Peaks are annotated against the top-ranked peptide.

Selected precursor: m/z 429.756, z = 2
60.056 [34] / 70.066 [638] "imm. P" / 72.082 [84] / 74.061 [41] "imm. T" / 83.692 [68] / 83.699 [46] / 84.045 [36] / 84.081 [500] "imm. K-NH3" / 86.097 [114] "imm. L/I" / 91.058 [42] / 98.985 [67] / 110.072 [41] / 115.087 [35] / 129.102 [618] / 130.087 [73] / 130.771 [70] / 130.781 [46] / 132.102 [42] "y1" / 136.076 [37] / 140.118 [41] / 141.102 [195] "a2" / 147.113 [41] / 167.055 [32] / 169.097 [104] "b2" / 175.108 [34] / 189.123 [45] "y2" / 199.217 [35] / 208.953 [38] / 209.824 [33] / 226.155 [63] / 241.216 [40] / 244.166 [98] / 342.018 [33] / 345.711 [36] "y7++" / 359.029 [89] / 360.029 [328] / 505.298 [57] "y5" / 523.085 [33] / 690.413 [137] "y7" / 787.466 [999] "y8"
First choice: APGKKTSGL
Certainty: 99%
Next best: nothing close
PTMs: none
Matched intensity: 57%
Bond coverage: 5 of 8
Protein match: Mortality factor 4-like protein 1 (MORF4L1, Q9UBU8)
Species: Homo sapiens
Neutral mass: 857.497 Da
Residues the ladder does not order: G3-K4, K5-S7

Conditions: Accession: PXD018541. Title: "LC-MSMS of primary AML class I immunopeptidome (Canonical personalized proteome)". The biological material was derived from Homo sapiens. Recorded for this sample: material: leukemic blasts; clinical group: acute myeloid leukemia; extract: MHC class I peptides. No enzymatic digestion preceded the measurement of these peptides. The measurements were made on Q Exactive HF.